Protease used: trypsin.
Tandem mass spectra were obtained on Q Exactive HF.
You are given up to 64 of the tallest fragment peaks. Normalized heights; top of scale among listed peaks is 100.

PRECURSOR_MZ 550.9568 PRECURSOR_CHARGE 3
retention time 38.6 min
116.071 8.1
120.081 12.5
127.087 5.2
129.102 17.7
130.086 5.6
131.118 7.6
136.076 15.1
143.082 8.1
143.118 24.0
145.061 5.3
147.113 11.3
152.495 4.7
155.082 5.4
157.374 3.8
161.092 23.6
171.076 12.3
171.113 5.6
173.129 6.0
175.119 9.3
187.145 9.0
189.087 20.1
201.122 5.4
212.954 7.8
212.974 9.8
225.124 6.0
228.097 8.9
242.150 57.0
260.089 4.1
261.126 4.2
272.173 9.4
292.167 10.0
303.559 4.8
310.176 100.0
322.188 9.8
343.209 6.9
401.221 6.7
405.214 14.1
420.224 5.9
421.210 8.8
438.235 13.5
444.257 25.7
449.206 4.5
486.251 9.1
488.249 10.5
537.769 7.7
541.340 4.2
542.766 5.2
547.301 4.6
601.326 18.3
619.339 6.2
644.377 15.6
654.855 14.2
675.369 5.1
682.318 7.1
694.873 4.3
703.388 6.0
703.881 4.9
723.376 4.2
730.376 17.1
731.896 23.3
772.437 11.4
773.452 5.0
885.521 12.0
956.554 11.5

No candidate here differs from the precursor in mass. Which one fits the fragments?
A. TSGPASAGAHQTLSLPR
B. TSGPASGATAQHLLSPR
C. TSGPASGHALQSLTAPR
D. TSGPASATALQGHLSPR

(C)

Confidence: 99%
Fragment matches:
175.119	y1
272.173	y2
343.209	y3
444.257	y4
644.377	y6
772.437	y7
885.521	y8
956.554	y9
547.301	y10++
619.339	y12++
654.855	y13++
703.388	y14++
731.896	y15++
189.087	b2
694.873	y14-NH3++
723.376	y15-NH3++
171.076	b2-H2O
228.097	b3-H2O
730.376	b16-NH3++
161.092	a2
322.188	int HAL